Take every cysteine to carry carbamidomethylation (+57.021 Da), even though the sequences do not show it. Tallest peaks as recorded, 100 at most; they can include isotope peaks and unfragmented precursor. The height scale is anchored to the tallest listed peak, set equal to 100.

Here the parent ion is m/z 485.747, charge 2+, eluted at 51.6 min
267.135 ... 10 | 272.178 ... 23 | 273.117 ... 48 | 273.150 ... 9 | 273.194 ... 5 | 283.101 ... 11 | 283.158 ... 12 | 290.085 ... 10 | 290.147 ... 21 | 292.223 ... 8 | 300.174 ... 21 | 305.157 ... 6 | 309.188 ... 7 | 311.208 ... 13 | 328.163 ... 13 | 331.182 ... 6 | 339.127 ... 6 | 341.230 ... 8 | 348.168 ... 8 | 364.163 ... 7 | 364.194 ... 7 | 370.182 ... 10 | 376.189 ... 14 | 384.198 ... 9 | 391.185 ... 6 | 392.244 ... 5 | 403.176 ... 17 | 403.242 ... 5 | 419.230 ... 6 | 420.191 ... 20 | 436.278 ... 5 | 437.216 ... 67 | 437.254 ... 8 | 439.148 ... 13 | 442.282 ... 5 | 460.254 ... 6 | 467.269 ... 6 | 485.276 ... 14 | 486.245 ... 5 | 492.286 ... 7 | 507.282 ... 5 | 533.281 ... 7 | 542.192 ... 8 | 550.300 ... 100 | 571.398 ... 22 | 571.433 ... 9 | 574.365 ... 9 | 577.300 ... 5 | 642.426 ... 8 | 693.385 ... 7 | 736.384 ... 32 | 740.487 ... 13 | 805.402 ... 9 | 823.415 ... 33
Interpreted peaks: int. WI-CO (272.178), y2-NH3 (273.117), y2 (290.147), int. WI (300.174), int. IFD (376.189), b3-H2O (403.176), y3-NH3 (420.191), y3 (437.216), y4-NH3 (533.281), y4 (550.300), y5 (736.384), y6-H2O (805.402), y6 (823.415)
Ranked matches:
1. FSWIFDR (prob. 99%)
Molecular formula: C48H63N11O11; Calculated mass: 969.4709 Da; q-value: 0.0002; Precursor neutral mass: 969.479 Da

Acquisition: In terms of species, the sample is from Hordeum vulgare. Recorded for this sample: strain: Morex. The protease here was trypsin. Data acquired on maXis.